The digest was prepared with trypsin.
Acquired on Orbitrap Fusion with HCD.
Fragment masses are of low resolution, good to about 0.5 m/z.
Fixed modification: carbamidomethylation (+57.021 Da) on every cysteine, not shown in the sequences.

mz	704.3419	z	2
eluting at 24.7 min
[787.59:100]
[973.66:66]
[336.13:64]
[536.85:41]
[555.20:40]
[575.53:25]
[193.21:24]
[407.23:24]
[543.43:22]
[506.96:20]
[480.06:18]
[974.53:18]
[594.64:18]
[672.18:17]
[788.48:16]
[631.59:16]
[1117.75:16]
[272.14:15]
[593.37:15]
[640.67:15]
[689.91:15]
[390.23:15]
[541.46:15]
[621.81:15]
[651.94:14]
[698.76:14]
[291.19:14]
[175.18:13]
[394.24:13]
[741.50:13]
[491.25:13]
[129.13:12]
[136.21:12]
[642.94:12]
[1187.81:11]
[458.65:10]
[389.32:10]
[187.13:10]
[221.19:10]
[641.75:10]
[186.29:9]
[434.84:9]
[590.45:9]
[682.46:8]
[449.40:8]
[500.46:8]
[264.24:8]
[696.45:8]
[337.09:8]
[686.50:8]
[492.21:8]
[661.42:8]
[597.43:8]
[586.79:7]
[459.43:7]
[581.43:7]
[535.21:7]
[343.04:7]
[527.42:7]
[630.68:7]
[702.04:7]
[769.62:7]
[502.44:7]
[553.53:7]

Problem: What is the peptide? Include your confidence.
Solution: {"GYDVGEPDGKVGSK": "99%"}

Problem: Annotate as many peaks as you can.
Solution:
* 129.13 = y1-H2O
* 136.21 = imm. Y
* 193.21 = a2
* 221.19 = b2
* 291.19 = y3
* 336.13 = b3
* 390.23 = y4
* 407.23 = a4
* 500.46 = y5-H2O
* 536.85 = y11^2+
* 575.53 = y6
* 593.37 = a6
* 594.64 = y12^2+
* 631.59 = b13^2+
* 769.62 = y8-H2O
* 787.59 = y8
* 788.48 = y8 isotope
* 973.66 = y10
* 974.53 = y10 isotope
* 1117.75 = b11
* 1187.81 = y12

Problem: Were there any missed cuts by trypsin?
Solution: 1 in total, after K10.